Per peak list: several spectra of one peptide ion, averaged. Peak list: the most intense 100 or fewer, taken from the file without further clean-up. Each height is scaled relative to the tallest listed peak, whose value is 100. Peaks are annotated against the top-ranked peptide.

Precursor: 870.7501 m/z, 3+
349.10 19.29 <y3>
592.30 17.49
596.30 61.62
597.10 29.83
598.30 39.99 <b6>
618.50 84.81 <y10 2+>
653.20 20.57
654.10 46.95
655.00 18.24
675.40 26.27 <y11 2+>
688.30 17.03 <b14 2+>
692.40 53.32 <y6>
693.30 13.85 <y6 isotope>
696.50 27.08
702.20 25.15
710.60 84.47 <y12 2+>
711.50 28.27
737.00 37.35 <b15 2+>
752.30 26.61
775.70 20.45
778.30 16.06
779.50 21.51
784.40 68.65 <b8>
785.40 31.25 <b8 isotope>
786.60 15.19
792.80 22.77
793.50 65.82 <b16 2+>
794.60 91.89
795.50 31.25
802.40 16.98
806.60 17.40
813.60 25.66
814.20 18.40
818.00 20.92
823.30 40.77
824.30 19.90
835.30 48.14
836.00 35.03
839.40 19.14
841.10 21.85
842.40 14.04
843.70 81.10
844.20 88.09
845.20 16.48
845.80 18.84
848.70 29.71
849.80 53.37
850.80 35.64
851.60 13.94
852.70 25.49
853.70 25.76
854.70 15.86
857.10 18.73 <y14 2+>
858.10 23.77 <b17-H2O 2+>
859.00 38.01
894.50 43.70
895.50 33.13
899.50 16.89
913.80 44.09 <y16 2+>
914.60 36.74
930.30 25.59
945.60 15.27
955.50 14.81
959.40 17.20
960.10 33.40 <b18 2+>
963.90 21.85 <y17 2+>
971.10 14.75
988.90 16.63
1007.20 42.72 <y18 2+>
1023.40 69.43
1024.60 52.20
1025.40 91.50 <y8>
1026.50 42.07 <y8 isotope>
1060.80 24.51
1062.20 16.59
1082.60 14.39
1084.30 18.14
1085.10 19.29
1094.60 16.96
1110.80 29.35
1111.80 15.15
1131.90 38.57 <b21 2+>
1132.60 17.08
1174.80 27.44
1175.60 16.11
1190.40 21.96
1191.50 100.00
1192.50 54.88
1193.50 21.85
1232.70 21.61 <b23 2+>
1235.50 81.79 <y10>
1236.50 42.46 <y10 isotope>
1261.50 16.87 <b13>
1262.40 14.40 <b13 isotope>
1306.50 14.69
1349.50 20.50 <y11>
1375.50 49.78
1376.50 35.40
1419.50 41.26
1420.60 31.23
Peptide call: LQGDALSVGGYEANPIFWDEVSDK
Match probability: 99%
Modified residues: none

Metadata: The sample material stems from Rattus norvegicus. Frag. method: CID. Fragments were measured at unit resolution, so match them within 0.5 m/z.